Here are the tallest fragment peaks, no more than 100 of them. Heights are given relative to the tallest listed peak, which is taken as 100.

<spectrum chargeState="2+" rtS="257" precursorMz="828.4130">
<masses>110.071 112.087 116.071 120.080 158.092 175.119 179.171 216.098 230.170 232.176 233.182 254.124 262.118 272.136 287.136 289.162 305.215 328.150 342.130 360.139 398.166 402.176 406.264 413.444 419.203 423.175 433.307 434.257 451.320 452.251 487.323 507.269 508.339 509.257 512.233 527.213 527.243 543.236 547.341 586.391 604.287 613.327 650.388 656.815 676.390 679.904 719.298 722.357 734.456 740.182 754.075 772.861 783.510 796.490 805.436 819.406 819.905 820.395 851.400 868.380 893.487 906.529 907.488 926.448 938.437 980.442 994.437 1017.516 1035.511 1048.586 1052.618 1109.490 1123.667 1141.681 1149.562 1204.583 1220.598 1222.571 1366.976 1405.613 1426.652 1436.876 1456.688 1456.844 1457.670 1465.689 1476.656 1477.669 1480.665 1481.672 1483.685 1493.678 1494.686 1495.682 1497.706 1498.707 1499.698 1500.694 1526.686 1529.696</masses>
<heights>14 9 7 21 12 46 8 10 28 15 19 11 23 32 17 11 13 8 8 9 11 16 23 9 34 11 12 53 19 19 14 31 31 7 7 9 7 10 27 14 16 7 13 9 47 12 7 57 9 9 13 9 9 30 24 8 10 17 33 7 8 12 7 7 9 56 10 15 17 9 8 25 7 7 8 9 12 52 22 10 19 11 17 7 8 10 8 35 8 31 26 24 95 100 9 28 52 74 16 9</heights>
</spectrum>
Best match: [TMTpro]-ELEEETNAFNR
Confidence in the match: 0.99
Modifications: a TMTpro tag on the N-terminus
Formula: C64[13C]7H111N17[15N]2O26
Theoretical neutral mass: 1654.8123 Da
Share of listed intensity explained: 38%
Bond coverage: 10 of 10
Source protein: Septin-8 (SEPTIN8, Q92599)
Protein positions: 390-400
Species: Homo sapiens
Peaks accounted for: y6 = 722.357; y8 = 980.442; b1 = 434.257; y10 = 1222.571; b3 = 676.390; y1 = 175.119; y3-NH3 = 419.203; y7 = 851.400; y2-NH3 = 272.136; y4 = 507.269; b2 = 547.341; y9 = 1109.490; b4 = 805.436; a1 = 406.264; imm F = 120.080; TNA internal = 287.136; b6 = 1035.511; y5-NH3 = 604.287; b6-H2O = 1017.516; cleaved tag = 305.215; y1-NH3 = 158.092; b8 = 1220.598; y2 = 289.162; parent-NH3^2+ = 819.905; imm R-NH3 = 112.087; EET internal = 360.139; EET-H2O internal = 342.130; parent-H2O^2+ = 819.406; b7 = 1149.562

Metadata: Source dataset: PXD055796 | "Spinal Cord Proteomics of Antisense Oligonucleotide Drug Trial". Species: Homo sapiens. Sample details: run type: fraction series; material: spinal cord tissue; extract: high-pH reversed-phase peptide fraction; fraction: 24. For digestion, trypsin was used. Fragmentation by HCD; spectra measured on Orbitrap Astral.